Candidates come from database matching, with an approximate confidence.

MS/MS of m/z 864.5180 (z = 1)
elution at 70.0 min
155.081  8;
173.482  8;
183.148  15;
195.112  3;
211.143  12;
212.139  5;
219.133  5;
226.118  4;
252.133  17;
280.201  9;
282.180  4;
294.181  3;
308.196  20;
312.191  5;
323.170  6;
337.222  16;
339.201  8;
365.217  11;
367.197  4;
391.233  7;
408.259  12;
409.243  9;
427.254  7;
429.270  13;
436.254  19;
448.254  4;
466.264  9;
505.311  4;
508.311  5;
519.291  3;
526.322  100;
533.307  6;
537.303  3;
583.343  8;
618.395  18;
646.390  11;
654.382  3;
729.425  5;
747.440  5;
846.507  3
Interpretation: PLAGPPITV (prob. 99%)
Elemental formula: C41H69N9O11; Precursor error: -1.1 ppm; Explained intensity: 82%; Backbone bonds with an ion: 7 of 8; Protein match: Sphingosine-1-phosphate phosphatase 1 (SGPP1, Q9BX95); Protein positions: 351-359; Residues whose order the peaks leave open: P1-L2
Assigned peaks: 219.133 [y2], 429.270 [y4], 526.322 [y5], 583.343 [y6], 654.382 [y7], 211.143 [b2], 282.180 [b3], 339.201 [b4], 436.254 [b5], 533.307 [b6], 646.390 [b7], 747.440 [b8], 508.311 [y5-18], 729.425 [b8-18], 183.148 [a2], 408.259 [a5], 505.311 [a6], 618.395 [a7], 846.507 [parent-18], 155.081 [int. GP], 195.112 [int. PP], 226.118 [int. AGP], 252.133 [int. GPP], 294.181 [int. PIT-18], 308.196 [int. PPI], 312.191 [int. PIT], 323.170 [int. AGPP], 365.217 [int. GPPI], 409.243 [int. PPIT]

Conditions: Sample origin: Homo sapiens. Sample details: run type: fraction series; strain: SK-N-MC expressing HLA-A*02:01; material: cells; health: Ewing sarcoma; treatment: untreated; extract: HLA class I peptides (bb7.2 immunoprecipitation); fraction: 10. Proteolytic digestion was not part of the sample preparation. Data acquired on Orbitrap Fusion.